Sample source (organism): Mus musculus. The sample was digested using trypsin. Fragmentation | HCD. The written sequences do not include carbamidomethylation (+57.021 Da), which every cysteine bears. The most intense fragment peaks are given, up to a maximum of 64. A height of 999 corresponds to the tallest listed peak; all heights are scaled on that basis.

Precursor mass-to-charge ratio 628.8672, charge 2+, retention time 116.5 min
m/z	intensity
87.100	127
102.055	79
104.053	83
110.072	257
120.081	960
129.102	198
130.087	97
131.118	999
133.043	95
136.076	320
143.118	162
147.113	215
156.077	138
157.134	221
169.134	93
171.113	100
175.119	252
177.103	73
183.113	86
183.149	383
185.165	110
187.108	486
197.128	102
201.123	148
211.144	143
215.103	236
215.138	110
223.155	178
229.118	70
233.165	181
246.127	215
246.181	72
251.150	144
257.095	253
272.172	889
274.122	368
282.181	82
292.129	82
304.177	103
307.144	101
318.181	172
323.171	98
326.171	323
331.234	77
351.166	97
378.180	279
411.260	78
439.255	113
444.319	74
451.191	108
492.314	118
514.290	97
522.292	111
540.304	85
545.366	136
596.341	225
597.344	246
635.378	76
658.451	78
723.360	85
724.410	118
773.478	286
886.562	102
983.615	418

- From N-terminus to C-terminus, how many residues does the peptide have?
  The peptide is 11 residues long.

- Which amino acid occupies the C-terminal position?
  Residue: lysine (K).

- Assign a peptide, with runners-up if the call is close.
  LCPIDITLALK
Posterior probability: 99%

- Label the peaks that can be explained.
  y1-H2O 129.10, y1-NH3 130.09, imm(C(cam)) 133.04, y1 147.11, a2 246.13, b2 274.12, y3 331.23, y4 444.32, y9++ 492.31, y5 545.37, y6 658.45, y7 773.48, y8 886.56, y9 983.62